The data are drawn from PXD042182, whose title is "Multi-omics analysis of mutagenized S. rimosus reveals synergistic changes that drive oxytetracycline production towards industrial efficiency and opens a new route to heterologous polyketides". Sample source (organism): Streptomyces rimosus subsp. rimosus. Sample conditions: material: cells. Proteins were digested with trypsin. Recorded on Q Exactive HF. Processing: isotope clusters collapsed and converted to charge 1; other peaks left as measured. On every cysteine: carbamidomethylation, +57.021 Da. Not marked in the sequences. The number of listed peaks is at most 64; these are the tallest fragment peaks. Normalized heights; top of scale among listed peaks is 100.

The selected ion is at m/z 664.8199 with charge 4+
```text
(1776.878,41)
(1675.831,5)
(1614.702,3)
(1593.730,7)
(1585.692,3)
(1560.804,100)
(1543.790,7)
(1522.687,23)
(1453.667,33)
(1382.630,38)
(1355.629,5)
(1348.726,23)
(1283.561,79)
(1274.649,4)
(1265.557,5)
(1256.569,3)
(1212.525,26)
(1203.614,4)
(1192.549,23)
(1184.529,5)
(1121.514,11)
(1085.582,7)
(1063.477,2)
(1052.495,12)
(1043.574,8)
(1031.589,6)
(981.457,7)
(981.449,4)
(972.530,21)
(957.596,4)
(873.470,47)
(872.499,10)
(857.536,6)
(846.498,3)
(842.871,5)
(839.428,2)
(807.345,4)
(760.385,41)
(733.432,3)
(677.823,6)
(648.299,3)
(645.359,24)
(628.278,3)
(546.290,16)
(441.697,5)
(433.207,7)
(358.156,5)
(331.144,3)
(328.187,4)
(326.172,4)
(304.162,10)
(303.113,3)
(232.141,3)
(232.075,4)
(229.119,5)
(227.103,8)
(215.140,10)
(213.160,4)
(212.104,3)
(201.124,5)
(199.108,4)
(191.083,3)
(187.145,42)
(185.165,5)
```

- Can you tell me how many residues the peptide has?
  25 residues long.

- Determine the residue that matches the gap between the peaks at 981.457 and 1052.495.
  The gap is 71.038, which matches alanine (A), residue mass 71.037.

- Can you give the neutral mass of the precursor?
  Multiplying (m/z − 1.00728) by 4 gives a neutral mass of 2655.250 Da.

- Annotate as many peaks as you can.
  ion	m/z
y2 +ER	304.16
y3 +E	433.21
y4 +I	546.29
y5 +V	645.36
y6 +D	760.39
y7 +L	873.47
y8 +V	972.53
y9 +A	1043.57
y10 +C	1203.61
y11 +A	1274.65
y15	1675.83
b3 +YGH	358.16
b9^2+	441.70
b10 +V	981.46
b11 +A	1052.50
b12 +C	1212.53
b13 +A	1283.56
b14 +V	1382.63
b15 +A	1453.67
b17^2+ +CA	842.87
b13-18	1265.56
a12	1184.53
VL-28 internal	185.17
LD-28 internal	201.12
VL internal	213.16
LD internal	229.12
AC internal	232.08
ACA internal	303.11
VLD internal	328.19
VAC internal	331.14

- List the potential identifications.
  YGHTTGGHAVACAVACAVLDVIEER (0.99)

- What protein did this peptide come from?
  L-Lysine-8-amino-7-oxononanoate aminotransferase (bioK, A0ABY3ZE00), residues 326 to 350.

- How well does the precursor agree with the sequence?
  Since the calculated m/z is 664.8206, the error works out to -1.1 ppm.

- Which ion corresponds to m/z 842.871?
  The identity of the m/z 842.871 peak is b17^2+: the first 17 residues (YGHTTGGHAVACAVACA), charge 2+.